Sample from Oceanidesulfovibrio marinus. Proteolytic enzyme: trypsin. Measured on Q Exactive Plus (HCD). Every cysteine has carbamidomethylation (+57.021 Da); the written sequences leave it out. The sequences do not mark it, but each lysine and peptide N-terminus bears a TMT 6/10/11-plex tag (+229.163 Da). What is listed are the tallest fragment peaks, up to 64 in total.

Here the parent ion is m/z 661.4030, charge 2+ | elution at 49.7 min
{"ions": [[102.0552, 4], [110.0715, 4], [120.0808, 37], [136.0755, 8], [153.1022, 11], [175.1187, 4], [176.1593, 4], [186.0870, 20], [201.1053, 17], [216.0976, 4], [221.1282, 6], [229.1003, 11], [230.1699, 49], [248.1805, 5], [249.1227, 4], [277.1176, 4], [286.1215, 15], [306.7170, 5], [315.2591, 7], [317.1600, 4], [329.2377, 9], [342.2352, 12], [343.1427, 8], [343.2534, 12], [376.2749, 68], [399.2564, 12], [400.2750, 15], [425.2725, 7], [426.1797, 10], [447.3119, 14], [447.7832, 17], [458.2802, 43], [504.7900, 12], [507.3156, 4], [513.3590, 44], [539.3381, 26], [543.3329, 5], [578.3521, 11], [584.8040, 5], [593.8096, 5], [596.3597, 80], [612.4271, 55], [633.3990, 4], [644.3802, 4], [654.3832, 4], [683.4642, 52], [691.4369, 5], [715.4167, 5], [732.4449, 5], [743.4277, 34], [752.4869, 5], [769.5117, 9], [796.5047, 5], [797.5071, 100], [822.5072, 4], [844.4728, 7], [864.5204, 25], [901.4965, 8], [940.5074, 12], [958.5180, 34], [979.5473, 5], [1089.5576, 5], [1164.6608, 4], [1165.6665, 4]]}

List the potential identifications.
IDPLFMK [very strong, 98%]

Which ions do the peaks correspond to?
120.0808 is Imm-F, 230.1699 is tag ion, 315.2591 is a1, 343.2534 is b1, 376.2749 is y1, 458.2802 is b2, 507.3156 is y2, 654.3832 is y3, 864.5204 is y5, 979.5473 is y6
Likely co-fragmented peptide: VALVANPMGGTFGYK (3+, m/z 661.71): 400.2750 is b2, 513.3590 is b3, 539.3381 is y2, 596.3597 is y3, 612.4271 is b4, 683.4642 is b5, 743.4277 is y4, 797.5071 is b6, 844.4728 is y5, 901.4965 is y6, 958.5180 is y7, 1089.5576 is y8